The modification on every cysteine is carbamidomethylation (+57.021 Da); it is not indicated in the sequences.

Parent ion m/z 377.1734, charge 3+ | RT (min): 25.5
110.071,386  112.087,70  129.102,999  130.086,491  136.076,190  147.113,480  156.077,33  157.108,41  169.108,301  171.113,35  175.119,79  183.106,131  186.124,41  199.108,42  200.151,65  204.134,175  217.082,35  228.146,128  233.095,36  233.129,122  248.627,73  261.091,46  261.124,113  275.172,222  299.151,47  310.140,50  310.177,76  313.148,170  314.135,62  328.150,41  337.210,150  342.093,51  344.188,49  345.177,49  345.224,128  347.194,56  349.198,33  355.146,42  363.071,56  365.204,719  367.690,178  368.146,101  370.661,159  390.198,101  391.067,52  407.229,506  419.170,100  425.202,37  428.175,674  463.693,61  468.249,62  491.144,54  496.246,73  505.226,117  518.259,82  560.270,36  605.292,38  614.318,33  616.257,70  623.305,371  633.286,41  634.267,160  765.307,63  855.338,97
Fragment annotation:
110.071 → imm H
112.087 → imm R-NH3
129.102 → y1-H2O
130.086 → y1-NH3
147.113 → y1
183.106 → b3(2+)
186.124 → y2-H2O
200.151 → a2
204.134 → y2
228.146 → b2
233.095 → int. ME-CO
248.627 → b4(2+)
261.091 → int. ME
275.172 → y3
313.148 → b5(2+)
337.210 → a3
347.194 → b3-H2O
365.204 → b3
370.661 → b6(2+)
390.198 → y4
419.170 → b7-H2O(2+)
428.175 → b7(2+)
463.693 → b8(2+)
468.249 → a4
491.144 → int. MEDD
496.246 → b4
505.226 → y5
616.257 → y6-H2O
634.267 → y6
765.307 → y7
855.338 → b7
Top hit: RAHMEDDAGK
Confidence in the match: firm, 99%
Competing matches: none
Modified residues: none
Precursor mass error: +0.1 ppm
Backbone bonds with an ion: 8 of 9
Observed mass: 1128.498 Da
Specificity: one end was not made by the enzyme

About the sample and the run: The digestion used trypsin. Fragmentation was carried out by HCD, with Orbitrap Exploris 480 as the instrument.